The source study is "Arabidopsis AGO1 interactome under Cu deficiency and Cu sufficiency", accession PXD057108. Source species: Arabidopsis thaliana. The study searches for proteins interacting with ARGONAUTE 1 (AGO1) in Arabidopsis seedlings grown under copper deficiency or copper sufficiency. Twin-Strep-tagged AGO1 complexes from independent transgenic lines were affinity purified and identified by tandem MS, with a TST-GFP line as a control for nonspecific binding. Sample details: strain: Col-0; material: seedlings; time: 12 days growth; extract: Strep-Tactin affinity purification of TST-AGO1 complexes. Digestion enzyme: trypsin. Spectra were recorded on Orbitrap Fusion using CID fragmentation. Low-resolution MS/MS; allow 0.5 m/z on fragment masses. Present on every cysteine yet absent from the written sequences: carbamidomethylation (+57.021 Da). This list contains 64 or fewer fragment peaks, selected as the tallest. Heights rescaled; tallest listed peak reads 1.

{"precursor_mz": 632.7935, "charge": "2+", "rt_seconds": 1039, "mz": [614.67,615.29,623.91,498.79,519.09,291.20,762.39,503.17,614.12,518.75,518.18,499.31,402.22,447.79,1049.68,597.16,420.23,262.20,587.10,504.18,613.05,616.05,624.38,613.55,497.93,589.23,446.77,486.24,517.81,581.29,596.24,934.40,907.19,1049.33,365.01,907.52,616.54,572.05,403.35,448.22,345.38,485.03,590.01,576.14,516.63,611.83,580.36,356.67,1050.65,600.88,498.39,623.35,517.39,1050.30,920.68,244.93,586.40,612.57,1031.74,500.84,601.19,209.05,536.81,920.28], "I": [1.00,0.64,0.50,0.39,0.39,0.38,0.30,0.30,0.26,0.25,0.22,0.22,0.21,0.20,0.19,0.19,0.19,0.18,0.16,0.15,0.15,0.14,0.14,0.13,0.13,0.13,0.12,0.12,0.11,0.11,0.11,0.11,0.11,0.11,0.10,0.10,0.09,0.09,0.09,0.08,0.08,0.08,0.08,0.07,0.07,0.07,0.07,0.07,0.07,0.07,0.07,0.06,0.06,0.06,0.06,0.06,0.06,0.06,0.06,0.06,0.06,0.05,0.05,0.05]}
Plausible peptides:
* SKDGDSNTDVAR (confident, 99%)
Elemental formula: C48H81N17O23
Calculated monoisotopic mass: 1263.5691 Da
Precursor error: +2.6 ppm
Share of listed intensity explained: 18%
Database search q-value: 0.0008
Residues the ladder does not order: G4-D5, S6-D9, V10-R12
Fragment matches: 623.91 parent-H2O^2 | 762.39 y7 | 503.17 b5 | 1049.68 y10 | 589.23 y11^2 | 486.24 b5-NH3 | 934.40 y9 | 345.38 y3 | 485.03 b5-H2O | 920.28 b9